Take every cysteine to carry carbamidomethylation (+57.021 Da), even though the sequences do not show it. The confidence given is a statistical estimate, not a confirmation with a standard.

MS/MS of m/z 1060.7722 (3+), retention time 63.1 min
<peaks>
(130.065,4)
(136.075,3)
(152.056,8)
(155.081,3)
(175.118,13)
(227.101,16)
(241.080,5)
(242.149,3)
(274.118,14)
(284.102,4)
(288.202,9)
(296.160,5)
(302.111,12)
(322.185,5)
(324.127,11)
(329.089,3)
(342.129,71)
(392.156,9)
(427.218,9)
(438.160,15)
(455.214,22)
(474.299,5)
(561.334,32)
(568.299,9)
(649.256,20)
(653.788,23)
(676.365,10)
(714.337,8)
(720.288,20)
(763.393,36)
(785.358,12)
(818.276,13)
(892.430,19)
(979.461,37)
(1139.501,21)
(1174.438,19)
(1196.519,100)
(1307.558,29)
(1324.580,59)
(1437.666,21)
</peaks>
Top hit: (pyro)-QEQS(ph)PNANNDQPEDLIQGCSESDSSVLR
Probability: 99%
Not ruled out: none found
Mods: cyclisation to pyroglutamate on the N-terminus and phosphorylation on S4 | Molecular formula: C123H195N38O57PS | Calculated monoisotopic mass: 3179.2987 Da | Backbone bonds with an ion: 14 of 27 | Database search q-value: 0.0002 | Source protein: Nucleosome-remodeling factor subunit BPTF (BPTF, Q12830) | Location: 1248-1275
Identified fragments:
- y1, 175.118
- int PE, 227.101
- b2, 241.080
- int IQ, 242.149
- y2, 288.202
- int PED, 342.129
- b4-H3PO4, 438.160
- int PEDL, 455.214
- y4, 474.299
- y5, 561.334
- int PEDLI, 568.299
- b6-H3PO4, 649.256
- y12-H2O++, 653.788
- y6, 676.365
- b7-H3PO4, 720.288
- y7, 763.393
- b7, 818.276
- y8, 892.430
- y9, 979.461
- y10, 1139.501
- y11, 1196.519
- y12-NH3, 1307.558
- y12, 1324.580
- y13, 1437.666

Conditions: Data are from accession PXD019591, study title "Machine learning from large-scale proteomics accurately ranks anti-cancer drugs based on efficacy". Sample from Homo sapiens. Recorded for this sample: material: cancer cell line. Digestion was done with trypsin. The mass spectrometer used for acquisition was Q Exactive Plus.